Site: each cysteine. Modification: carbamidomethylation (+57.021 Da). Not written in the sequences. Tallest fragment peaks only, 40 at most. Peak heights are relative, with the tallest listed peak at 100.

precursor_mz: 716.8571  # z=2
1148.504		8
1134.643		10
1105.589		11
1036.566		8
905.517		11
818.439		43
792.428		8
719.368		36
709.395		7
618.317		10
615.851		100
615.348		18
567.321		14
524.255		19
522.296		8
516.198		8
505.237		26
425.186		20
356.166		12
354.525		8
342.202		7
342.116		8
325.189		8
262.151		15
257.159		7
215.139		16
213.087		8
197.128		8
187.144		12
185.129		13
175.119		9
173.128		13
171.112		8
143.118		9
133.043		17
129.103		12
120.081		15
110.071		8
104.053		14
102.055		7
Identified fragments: 175.119 -> y(1); 262.151 -> y(2); 505.237 -> y(5); 618.317 -> y(6); 719.368 -> y(7); 818.439 -> y(8); 356.166 -> b(3); 516.198 -> b(4); 197.128 -> a(2); 102.055 -> E immonium; 104.053 -> M immonium; 133.043 -> C(cam) immonium
What it could be:
1. [Gln->pyro-Glu]-QLMCVVTLGGESR - high, 99%
Calculated mass: 1431.6850 Da
Explained intensity: 34%
Bond coverage: 8 of 12
Protein: Intercellular adhesion molecule 5 (Icam5, Q60625)
Protein's organism: Mus musculus
Observed mass: 1431.700 Da

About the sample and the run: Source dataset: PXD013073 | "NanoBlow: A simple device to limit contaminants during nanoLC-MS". The sample analysed here came from Mus musculus. Sample conditions: material: brain tryptic digest; dose: 100 ng peptide injected. Proteins were cut into peptides with trypsin. Setup: Q Exactive, HCD.